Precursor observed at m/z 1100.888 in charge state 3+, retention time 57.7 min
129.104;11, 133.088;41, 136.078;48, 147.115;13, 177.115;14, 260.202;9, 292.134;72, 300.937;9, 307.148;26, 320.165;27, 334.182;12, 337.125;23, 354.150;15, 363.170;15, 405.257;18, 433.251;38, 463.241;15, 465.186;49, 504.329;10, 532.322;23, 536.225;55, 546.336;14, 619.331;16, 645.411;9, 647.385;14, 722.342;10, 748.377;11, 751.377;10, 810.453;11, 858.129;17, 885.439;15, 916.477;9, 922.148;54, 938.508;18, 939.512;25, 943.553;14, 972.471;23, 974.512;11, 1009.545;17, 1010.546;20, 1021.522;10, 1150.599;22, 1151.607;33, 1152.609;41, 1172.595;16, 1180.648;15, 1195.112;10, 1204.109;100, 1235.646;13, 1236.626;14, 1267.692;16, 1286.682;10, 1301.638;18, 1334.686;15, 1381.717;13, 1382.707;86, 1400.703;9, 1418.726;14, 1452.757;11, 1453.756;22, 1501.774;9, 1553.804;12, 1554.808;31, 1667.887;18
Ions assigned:
147.115	y1
307.148	y2
463.241	y4
619.331	y6
748.377	y7
885.439	y8
972.471	y9
1172.595	y11
1301.638	y12
1400.703	y13
751.377	y14 2+
1382.707	y25 2+
129.104	y1-H2O
1554.808	y28-H2O 2+
363.170	YQA internal
136.078	Imm-Y
Potential peptides:
  (+43.01)-MYQAPPVNKNEEIELTVESLSHEGVGVC(+57.02)K: 35%
  something unlisted: 65%

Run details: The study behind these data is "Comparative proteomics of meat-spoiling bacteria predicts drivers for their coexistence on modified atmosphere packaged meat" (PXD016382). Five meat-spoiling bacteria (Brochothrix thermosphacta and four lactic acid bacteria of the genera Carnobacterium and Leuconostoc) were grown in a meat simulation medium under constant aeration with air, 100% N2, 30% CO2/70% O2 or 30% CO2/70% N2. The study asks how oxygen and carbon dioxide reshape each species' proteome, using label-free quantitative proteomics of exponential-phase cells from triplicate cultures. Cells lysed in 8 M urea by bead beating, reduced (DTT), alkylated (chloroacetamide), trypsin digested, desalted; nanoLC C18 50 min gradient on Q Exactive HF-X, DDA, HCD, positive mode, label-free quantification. Sample conditions: material: bacterial cells; medium: meat simulation medium; time: exponential growth phase. The digestion used trypsin. How were the spectra acquired? On Q Exactive HF-X, using HCD.